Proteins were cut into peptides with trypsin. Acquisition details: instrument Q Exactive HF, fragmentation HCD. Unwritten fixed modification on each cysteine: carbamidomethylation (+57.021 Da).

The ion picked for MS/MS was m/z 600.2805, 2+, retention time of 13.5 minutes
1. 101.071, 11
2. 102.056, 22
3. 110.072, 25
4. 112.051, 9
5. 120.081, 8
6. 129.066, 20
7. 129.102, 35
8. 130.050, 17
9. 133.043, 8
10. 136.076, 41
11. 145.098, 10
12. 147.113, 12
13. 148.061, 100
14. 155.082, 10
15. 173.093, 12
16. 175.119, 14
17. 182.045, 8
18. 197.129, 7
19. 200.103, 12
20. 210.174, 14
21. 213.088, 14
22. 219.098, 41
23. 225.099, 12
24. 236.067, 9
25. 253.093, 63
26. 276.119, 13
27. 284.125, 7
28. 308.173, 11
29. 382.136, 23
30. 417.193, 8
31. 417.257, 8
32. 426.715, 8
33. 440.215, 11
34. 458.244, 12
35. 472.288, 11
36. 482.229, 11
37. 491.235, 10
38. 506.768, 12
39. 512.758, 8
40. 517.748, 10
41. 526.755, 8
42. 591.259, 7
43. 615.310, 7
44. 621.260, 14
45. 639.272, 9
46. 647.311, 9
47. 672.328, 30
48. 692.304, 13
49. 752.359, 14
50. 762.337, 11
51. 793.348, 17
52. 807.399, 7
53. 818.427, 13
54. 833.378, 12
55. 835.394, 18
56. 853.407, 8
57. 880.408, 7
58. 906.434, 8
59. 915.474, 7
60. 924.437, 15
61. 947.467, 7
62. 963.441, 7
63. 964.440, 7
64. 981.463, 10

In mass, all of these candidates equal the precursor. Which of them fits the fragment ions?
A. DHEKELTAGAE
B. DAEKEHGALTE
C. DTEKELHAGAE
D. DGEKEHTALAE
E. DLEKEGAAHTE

Answer A: DHEKELTAGAE.

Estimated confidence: secure
Peak identities: {"internal AG-CO": 101.07, "immonium E": 102.06, "immonium H": 110.07, "internal AG": 129.07, "y1-H2O": 130.05, "internal TA-CO": 145.10, "y1": 148.06, "internal TA-H2O": 155.08, "internal TA": 173.09, "internal AGA": 200.10, "y2": 219.10, "a2": 225.10, "b2": 253.09, "y3": 276.12, "b3": 382.14, "b9-H2O++": 482.23, "b9++": 491.24, "b10-H2O++": 517.75, "b10++": 526.76, "b5-H2O": 621.26, "b5": 639.27, "b6": 752.36, "y8": 818.43, "b7-H2O": 835.39, "b7": 853.41, "b8-H2O": 906.43, "b8": 924.44, "y9": 947.47, "b9-NH3": 964.44, "b9": 981.46}